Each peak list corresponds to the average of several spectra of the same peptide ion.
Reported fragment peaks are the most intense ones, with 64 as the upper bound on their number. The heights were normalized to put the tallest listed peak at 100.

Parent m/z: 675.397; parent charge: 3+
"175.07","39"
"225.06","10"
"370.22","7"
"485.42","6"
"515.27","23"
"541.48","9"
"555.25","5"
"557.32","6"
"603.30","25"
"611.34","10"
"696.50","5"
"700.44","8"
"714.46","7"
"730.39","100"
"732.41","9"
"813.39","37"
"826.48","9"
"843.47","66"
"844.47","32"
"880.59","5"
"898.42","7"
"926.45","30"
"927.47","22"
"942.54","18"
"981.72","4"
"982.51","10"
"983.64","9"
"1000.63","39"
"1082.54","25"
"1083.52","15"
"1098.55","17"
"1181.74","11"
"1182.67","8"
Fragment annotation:
m/z 175.07: y1 +R
m/z 515.27: y4 +QVL
m/z 730.39: y6 +QS
m/z 843.47: y7 +L
m/z 942.54: y8 +V
m/z 1098.55: y10 +VG
m/z 813.39: b7
m/z 926.45: b8 +L
m/z 1082.54: b10 +VG
m/z 1181.74: b11 +V
m/z 826.48: y7-NH3
m/z 982.51: y9-NH3
m/z 611.34: b5-H2O
m/z 714.46: a6
m/z 898.42: a8
m/z 844.47: y7 isotope
m/z 927.47: b8 isotope
m/z 1083.52: b10 isotope
m/z 1182.67: b11 isotope
Peptide: EKEELLALVGVLQSQVLR
ID confidence: 0.90
Modifications: none
Intensity explained: 77%
Bonds covered: 7 of 17
Order taken from the database: E1-A7, V9-G10, Q13-S14, Q15-L17

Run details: The sample was sourced from Zea mays. Fragmentation was done with HCD. MS2 resolution: low (0.5 m/z tolerance).